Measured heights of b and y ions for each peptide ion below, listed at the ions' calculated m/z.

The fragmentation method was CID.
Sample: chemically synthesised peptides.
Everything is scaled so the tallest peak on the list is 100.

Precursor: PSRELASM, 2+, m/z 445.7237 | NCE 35
150.058 35 y1
185.092 12 b2
235.622 1 b4++
237.090 53 y2
292.164 6 b5++
308.127 7 y3
327.682 28 b6++
341.193 10 b3
353.681 8 y6++
371.198 34 b7++
421.212 4 y4
470.236 7 b4
583.320 34 b5
654.357 100 b6
706.355 13 y6
741.389 55 b7
793.387 11 y7

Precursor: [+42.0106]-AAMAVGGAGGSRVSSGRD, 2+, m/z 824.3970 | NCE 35
316.133 39 b3
347.167 2 y3
387.170 59 b4
434.199 5 y4
460.731 1 y9++
486.238 17 b5
489.242 2 y10++
514.751 2 b12++
521.231 19 y5
524.760 3 y11++
543.260 9 b6
553.271 3 y12++
564.285 3 b13++
581.782 12 y13++
600.281 10 b7
620.300 16 y6
631.316 10 y14++
666.834 7 y15++
671.318 5 b8
728.340 2 b9
732.355 5 y16++
757.878 100 b17++
767.873 23 y17++
776.401 4 y7
785.361 3 b10
977.476 1 y10
1028.494 18 b12
1048.513 2 y11
1127.563 18 b13
1162.556 5 y13
1214.595 8 b14
1261.624 2 y14
1301.627 3 b15
1358.648 3 b16

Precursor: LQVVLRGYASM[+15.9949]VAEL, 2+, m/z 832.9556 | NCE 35
332.182 2 y3
341.218 4 b3
431.250 4 y4
440.287 2 b4
500.801 2 b9++
553.371 2 b5
578.285 5 y5
613.316 2 y11++
617.834 13 b11++
662.850 2 y12++
665.317 14 y6
667.368 15 b12++
702.887 28 b13++
709.472 21 b6
712.384 2 y13++
736.355 11 y7
766.493 8 b7
767.408 100 b14++
776.414 4 y14++
899.418 2 y8
929.557 30 b8
956.439 8 y9
1000.594 41 b9
1087.626 11 b10
1112.541 8 y10
1225.625 7 y11
1234.661 17 b11
1324.693 5 y12
1333.730 20 b12
1404.767 15 b13
1423.761 5 y13

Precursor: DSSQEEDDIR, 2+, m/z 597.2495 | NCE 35
175.119 8 y1
203.066 6 b2
288.203 39 y2
290.098 4 b3
403.230 16 y3
418.157 10 b4
452.704 17 y7++
496.220 100 y8++
518.257 37 y4
539.736 8 y9++
547.199 28 b5
647.299 63 y5
676.242 11 b6
776.342 89 y6
791.269 8 b7
904.401 19 y7
906.296 24 b8
991.433 16 y8
1019.380 16 b9

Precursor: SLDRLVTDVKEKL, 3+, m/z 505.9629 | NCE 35
195.123 1 y3++
201.123 6 b2
236.629 1 b4++
259.171 5 y4++
260.197 5 y2
308.705 100 y5++
316.150 3 b3
342.706 6 b6++
366.219 8 y6++
389.239 11 y3
393.229 8 b7++
416.742 24 y7++
450.743 9 b8++
466.277 6 y8++
472.251 10 b4
500.277 41 b9++
517.334 17 y4
564.325 2 b10++
585.336 16 b5
600.869 10 y10++
616.403 16 y5
628.846 20 b11++
658.383 62 y11++
684.404 28 b6
692.893 45 b12++
714.925 5 y12++
731.430 11 y6
785.452 3 b7
832.477 17 y7
900.479 58 b8
999.547 4 b9
1127.642 2 b10

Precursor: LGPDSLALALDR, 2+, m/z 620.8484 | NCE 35
290.146 7 y2
383.193 7 b4
403.230 17 y3
470.225 5 b5
474.267 33 y4
535.796 100 y10++
564.306 16 y11++
583.309 10 b6
587.351 29 y5
654.346 9 b7
658.388 46 y6
767.430 12 b8
771.472 15 y7
838.467 9 b9
858.504 17 y8
951.551 5 b10
973.531 3 y9
1066.578 3 b11
1070.584 3 y10
1127.605 3 y11